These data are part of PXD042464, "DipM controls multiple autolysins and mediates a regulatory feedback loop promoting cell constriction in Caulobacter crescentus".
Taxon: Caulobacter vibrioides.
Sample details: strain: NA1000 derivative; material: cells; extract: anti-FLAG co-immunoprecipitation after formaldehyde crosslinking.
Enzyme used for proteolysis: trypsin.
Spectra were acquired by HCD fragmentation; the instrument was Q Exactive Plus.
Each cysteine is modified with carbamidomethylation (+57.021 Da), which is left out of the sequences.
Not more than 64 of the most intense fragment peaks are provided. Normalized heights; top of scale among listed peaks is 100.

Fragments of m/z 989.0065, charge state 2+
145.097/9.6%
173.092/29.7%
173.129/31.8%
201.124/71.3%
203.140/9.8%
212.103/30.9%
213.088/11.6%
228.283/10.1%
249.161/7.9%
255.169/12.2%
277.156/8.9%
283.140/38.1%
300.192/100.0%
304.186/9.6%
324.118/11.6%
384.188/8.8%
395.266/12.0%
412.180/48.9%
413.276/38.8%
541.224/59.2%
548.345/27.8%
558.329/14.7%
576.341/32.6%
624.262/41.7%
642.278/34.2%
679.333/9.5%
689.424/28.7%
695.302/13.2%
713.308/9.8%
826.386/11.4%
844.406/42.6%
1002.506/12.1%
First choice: SLVLYIDDTLPNAEETAL
Assignment confidence: 90%
Modifications: none
Calculated monoisotopic mass: 1975.9990 Da
Error: -0.3 ppm
Cleavages seen: 8 of 17
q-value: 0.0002
From protein: Soluble lytic murein transglycosylase SdpA (sdpA, A0A0H3C7P1)
Protein positions: 463-480
Organism: Caulobacter vibrioides
Termini: one end was not made by the enzyme
Fragment annotation: 145.097 [int TA-CO] | 173.092 [int TA] | 173.129 [a2] | 201.124 [b2] | 203.140 [y2] | 212.103 [int PN] | 249.161 [int LY-CO] | 277.156 [int LY] | 283.140 [int PNA] | 300.192 [b3] | 304.186 [y3] | 395.266 [b4-H2O] | 412.180 [int PNAE] | 413.276 [b4] | 541.224 [int PNAEE] | 548.345 [a5] | 558.329 [b5-H2O] | 576.341 [b5] | 642.278 [int PNAEET] | 689.424 [b6] | 844.406 [y8] | 1002.506 [b9-H2O]